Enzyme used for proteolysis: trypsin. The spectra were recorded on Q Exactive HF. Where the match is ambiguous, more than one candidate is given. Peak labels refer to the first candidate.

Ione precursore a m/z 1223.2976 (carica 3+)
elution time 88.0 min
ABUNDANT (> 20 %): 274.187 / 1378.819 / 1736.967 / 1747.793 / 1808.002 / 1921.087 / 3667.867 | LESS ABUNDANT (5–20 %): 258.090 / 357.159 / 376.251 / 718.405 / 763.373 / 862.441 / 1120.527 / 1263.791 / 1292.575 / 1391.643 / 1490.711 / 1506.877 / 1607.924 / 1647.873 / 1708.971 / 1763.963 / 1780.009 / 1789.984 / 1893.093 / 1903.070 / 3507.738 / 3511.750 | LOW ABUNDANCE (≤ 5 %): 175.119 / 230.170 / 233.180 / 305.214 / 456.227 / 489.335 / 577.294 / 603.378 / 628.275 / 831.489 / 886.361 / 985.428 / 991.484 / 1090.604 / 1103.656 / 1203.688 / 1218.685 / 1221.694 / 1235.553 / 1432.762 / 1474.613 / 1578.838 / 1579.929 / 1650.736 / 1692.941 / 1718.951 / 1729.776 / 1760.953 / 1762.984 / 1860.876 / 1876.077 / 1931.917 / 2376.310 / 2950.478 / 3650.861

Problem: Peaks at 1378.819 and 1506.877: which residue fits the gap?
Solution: Between the peaks lies a gap of 128.058, matching glutamine (Q), for which the residue mass is 128.059.

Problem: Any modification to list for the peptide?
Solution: Affirmative: a TMTpro tag on the N-terminus, a TMTpro tag on K6 and carbamidomethylation on C14.

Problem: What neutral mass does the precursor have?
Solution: First m/z − 1.00728, then × 3: 3666.871 Da.

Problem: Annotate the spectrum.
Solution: y1 +R (175.119); y2 +V (274.187); y5 +TSD (577.294); y6 +W (763.373); y7 +V (862.441); y8 +E (991.484); y9 +E (1120.527); y10 +D (1235.553); y11 +G (1292.575); y12 +V (1391.643); y13 +V (1490.711); y14 +C[Carbamidomethyl] (1650.736); y15 +P (1747.793); y16 +I (1860.876); y17 +A (1931.917); y23 (2950.478); b1 +[TMTpro]-A (376.251); b2 +L (489.335); b3 +N (603.378); b4 +D (718.405); b5 +L (831.489); b6 +K[TMTpro] (1263.791); b7 +D (1378.819); b8 +Q (1506.877); b9 +T (1607.924); b10 +E (1736.967); b11 +A (1808.002); b12 +I (1921.087); b16 (2376.310); y15-H2O (1729.776); b10-H2O (1718.951); b11-H2O (1789.984); b12-H2O (1903.070); a9 (1579.929); a10 (1708.971); a11 (1780.009); a12 (1893.093); precursor (3667.867); internal-PC[Carbamidomethyl] (258.090); internal-PC[Carbamidomethyl]V (357.159); internal-PC[Carbamidomethyl]VV (456.227); internal-PC[Carbamidomethyl]VVGD (628.275); tag ion (305.214)

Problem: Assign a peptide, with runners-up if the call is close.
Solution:
  [TMTpro]-ALNDLK[TMTpro]DQTEAIPC[Carbamidomethyl]VVGDEEVWTSDVR 0.99

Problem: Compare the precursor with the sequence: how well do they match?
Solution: The computed m/z is 1223.2972; the error is therefore +0.4 ppm.